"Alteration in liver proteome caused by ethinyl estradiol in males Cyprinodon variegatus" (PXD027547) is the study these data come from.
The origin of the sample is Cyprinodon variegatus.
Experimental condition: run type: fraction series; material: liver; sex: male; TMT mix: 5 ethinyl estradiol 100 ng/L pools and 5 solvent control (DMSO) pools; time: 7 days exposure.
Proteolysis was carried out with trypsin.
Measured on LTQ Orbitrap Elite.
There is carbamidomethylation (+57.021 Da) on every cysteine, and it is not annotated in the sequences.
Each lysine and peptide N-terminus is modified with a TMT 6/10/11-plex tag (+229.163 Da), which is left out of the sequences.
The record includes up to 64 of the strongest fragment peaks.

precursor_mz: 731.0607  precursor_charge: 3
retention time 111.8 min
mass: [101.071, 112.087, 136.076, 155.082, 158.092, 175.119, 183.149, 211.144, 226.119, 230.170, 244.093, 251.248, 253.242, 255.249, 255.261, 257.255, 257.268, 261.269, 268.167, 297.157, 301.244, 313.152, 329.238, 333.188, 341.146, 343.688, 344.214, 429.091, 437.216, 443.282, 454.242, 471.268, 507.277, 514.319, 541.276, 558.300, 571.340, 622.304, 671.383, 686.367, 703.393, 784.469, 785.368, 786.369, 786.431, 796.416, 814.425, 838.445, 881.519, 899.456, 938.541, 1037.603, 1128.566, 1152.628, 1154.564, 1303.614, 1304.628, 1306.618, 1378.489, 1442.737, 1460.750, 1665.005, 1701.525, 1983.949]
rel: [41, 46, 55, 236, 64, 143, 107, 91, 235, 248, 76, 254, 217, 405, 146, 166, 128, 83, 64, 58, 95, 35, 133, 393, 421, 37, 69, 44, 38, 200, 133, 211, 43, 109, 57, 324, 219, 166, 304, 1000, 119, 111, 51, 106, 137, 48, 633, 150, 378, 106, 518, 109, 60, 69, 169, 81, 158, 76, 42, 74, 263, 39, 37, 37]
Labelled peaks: 175.119 y1; 471.268 y4; 558.300 y5; 671.383 y6; 784.469 y7; 881.519 y8; 938.541 y9; 1037.603 y10; 1152.628 y11; 329.238 b1; 443.282 b2; 514.319 b3; 571.340 b4; 686.367 b5; 814.425 b6; 1154.564 b10; 158.092 y1-NH3; 454.242 y4-NH3; 541.276 y5-NH3; 796.416 b6-H2O; 301.244 a1; 786.431 a6; 155.082 internal PG; 183.149 internal PL-CO; 211.144 internal PL; 226.119 internal QP; 244.093 internal DQ; 268.167 internal GPL; 297.157 internal PQA; 313.152 internal SPQ; 341.146 internal DQP; 101.071 imm. Q; 112.087 imm. R-NH3; 230.170 cleaved tag
Suggested sequence: VNAGDQPGADVGPLISPQAR (prob. 0.99)
PTMs: only the fixed ones
Formula: C91[13C]4H156N27[15N]O31
Cleavages seen: 15 of 19
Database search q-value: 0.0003
Protein: Methylmalonate-semialdehyde/malonate-semialdehyde dehydrogenase [acylating], mitochondrial (A0A3Q2EJU0)
Taxon: Cyprinodon variegatus
Measured neutral mass: 2190.160 Da
Residues whose order the peaks leave open: P7-A9, P17-A19